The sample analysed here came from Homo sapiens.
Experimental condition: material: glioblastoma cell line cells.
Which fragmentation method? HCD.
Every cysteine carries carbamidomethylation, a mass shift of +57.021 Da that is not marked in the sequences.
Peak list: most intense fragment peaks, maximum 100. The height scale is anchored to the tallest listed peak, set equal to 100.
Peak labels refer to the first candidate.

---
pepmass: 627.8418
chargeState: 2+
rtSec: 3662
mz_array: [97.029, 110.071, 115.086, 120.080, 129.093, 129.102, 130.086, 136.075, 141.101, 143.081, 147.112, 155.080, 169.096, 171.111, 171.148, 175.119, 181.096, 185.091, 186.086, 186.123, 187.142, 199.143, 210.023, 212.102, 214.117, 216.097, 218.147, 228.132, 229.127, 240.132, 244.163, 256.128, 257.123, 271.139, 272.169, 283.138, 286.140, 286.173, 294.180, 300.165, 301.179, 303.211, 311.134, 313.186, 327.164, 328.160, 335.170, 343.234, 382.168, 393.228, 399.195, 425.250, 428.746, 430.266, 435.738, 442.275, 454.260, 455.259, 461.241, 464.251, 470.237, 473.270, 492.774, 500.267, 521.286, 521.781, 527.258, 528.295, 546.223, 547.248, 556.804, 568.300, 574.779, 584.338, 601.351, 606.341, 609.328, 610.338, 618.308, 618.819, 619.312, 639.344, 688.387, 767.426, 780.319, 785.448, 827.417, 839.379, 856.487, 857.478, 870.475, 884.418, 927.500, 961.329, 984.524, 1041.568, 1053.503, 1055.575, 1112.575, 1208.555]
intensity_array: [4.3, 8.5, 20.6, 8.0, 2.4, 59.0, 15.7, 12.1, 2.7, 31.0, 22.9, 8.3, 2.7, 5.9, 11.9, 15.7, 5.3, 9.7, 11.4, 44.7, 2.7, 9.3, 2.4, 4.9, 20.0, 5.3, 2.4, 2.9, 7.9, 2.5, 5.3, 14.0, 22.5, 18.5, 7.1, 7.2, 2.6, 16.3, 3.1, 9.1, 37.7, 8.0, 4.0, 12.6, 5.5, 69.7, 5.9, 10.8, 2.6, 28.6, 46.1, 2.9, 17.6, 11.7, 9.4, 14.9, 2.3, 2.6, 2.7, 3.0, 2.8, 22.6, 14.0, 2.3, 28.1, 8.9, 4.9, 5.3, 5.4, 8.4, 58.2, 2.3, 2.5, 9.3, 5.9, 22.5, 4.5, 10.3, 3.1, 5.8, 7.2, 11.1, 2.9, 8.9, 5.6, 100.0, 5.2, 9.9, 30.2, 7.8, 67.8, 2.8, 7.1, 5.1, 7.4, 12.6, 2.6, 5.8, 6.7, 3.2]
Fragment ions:
  147.112 y1
  218.147 y2
  473.270 y5
  785.448 y8
  393.228 y8^2
  856.487 y9
  428.746 y9^2
  492.774 y11^2
  1041.568 y12
  521.286 y12^2
  556.804 y13^2
  143.081 b1
  214.117 b2
  271.139 b3
  328.160 b4
  399.195 b5
  470.237 b6
  129.102 y1-H2O
  130.086 y1-NH3
  455.259 y5-H2O
  584.338 y6-NH3
  115.086 a1
  186.123 a2
  300.165 a4
  141.101 int AP-CO
  169.096 int AP
  185.091 int PS
  186.086 int AGG
  240.132 int AAP
  256.128 int APS
  257.123 int AGGA
  313.186 int PSK
  327.164 int AAPS
Candidates:
1) (carb)-VAGGAAPSKPASAK (99%)
Elemental formula: C53H91N17O18; Error: -3.0 ppm; Cleavages seen: 9 of 13; Organism: Homo sapiens; Neutral mass: 1253.669 Da; Order not fixed by the main ion series: P7-K9, P10-S12